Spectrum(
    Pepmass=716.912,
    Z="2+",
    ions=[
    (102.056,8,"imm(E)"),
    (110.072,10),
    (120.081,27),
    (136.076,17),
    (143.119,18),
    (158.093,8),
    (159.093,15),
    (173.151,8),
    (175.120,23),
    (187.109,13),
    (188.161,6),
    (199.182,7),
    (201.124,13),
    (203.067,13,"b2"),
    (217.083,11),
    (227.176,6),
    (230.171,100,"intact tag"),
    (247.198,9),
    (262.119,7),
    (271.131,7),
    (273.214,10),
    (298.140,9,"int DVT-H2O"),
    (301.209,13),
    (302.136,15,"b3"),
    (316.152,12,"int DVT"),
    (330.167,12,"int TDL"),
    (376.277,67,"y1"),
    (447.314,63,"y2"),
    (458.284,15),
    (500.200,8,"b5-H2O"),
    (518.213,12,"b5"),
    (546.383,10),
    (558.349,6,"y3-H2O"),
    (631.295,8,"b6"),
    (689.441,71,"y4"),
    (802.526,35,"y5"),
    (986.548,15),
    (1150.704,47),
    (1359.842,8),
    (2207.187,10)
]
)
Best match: SDVTDLIIEAK[TMT6plex]
Confidence: high, 99%
Other contenders: none
PTMs: a TMT 6/10/11-plex tag on K11
Molecular formula: C60[13C]4H110N13[15N]O22
Explained intensity: 57%
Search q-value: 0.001
Observed mass: 1431.809 Da
Stretches of unproven order: S1-D2, T4-D5, I8-E9

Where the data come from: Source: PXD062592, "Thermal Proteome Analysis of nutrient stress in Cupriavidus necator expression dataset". Source species: Cupriavidus necator H16. Experimental condition: strain: H16; material: cells. Digestion protease: trypsin. Data acquired on Q Exactive. Peaks come from MaxQuant's processed lists, in which most multiply charged fragments are given as 1+.